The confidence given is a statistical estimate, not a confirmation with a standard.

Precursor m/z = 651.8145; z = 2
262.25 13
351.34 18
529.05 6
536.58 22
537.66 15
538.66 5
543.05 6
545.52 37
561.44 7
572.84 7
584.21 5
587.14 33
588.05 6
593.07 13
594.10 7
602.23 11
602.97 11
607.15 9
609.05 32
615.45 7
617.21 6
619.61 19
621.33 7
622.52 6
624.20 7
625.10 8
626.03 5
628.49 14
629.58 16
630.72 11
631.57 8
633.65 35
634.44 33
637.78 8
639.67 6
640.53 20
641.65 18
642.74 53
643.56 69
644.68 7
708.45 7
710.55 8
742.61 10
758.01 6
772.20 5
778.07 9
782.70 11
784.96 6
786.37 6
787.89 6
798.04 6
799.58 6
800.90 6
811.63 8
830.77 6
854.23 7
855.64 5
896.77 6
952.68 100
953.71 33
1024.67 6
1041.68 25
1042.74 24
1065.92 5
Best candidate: VNHPFFSPDSR
Posterior probability: 0.99
Modifications: none | Molecular formula: C59H83N17O17 | Calculated mass: 1301.6153 Da | Matched intensity: 37% | Backbone bonds with an ion: 6 of 10
Ions assigned:
y2	262.25
b3	351.34
y9-H2O 2+	536.58
y9 2+	545.52
y5	561.44
parent-H2O 2+	642.74
y6	708.45
b6	742.61
b7-H2O	811.63
y7	855.64
y8	952.68
y8 isotope	953.71
b9-NH3	1024.67
b9	1041.68

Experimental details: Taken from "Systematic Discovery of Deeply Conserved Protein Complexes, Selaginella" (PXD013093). The sample was prepared from Selaginella moellendorffii. The sample: run type: fraction series; material: green tissue; extract: native protein extract, size exclusion chromatography; fraction: SEC fraction 26. The protease here was trypsin. Run on Orbitrap Fusion Lumos. The fragment scans are low resolution (about ±0.5 m/z).